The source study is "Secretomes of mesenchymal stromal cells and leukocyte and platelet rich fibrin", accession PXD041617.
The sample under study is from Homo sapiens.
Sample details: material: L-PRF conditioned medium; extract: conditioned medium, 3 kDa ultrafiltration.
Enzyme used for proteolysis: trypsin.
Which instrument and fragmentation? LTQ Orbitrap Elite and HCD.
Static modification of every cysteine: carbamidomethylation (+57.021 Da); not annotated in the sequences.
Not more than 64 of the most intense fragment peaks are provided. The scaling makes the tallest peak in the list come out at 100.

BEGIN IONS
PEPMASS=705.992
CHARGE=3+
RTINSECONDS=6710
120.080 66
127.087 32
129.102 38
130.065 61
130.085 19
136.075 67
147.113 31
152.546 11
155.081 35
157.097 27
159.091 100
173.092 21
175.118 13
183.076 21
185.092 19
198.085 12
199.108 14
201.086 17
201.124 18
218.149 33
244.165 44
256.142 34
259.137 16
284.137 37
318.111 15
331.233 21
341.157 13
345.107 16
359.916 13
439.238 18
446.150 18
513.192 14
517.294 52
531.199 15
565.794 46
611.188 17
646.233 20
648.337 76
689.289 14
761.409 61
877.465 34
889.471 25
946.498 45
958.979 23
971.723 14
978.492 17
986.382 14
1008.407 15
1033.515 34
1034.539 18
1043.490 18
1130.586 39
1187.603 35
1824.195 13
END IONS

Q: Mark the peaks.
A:
- 147.113: y1 +K
- 218.149: y2 +A
- 331.233: y3 +I
- 517.294: y5 +GE
- 648.337: y6 +M
- 761.409: y7 +L
- 889.471: y8 +Q
- 946.498: y9 +G
- 1033.515: y10 +S
- 1130.586: y11 +P
- 565.794: y11²⁺
- 1187.603: y12 +G
- 201.086: b2 +EA
- 531.199: b5 +TND
- 646.233: b6 +D
- 986.382: b9 +PWG
- 129.102: y1-H2O
- 130.085: y1-NH3
- 201.124: y2-NH3
- 183.076: b2-H2O
- 513.192: b5-H2O
- 173.092: a2
- 127.087: int. GP-CO
- 155.081: int. GP
- 157.097: int. PS-CO
- 185.092: int. PS
- 256.142: int. PW-CO
- 284.137: int. PW
- 318.111: int. MGE
- 341.157: int. PWG
- 446.150: int. TNDD
- 159.091: W immonium

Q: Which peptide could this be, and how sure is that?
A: EATNDDPWGPSGQLMGEIAK [0.99]

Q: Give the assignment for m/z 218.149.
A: Peak at m/z 218.149, assigned y2: the last 2 residues (AK), charge 1+.

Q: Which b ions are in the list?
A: b2, b5, b6 and b9.

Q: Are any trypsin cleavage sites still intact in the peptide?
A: Zero.